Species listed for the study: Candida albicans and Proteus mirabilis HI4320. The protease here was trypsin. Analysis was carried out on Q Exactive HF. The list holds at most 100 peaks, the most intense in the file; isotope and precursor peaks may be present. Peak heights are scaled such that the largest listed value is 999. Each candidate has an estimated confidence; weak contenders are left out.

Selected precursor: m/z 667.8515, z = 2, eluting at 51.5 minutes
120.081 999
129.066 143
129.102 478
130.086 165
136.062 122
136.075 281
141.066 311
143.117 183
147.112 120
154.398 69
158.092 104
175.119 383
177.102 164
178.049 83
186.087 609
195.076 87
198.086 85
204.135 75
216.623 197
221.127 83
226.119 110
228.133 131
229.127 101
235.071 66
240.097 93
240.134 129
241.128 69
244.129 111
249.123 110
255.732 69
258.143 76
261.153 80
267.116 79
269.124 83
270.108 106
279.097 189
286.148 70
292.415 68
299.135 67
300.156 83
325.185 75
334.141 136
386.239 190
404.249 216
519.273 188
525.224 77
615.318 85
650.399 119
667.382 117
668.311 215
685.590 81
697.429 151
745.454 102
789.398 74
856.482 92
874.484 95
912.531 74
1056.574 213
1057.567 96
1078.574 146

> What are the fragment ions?
ion	m/z
F immonium	120.081
y1-18	129.102
y1-17	130.086
y1	147.112
a3	158.092
b3	186.087
y2-18	258.143
internal GFE	334.141
y3-18	386.239
y3	404.249
y4	519.273
y7-18	856.482
y7	874.484
y9	1078.574

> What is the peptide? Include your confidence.
GGAAGFELLDKEK 0.99

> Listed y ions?
y1, y3, y4, y7 and y9.

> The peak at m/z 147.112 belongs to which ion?
The peak at m/z 147.112 is y1: the last residue (K), charge 1+.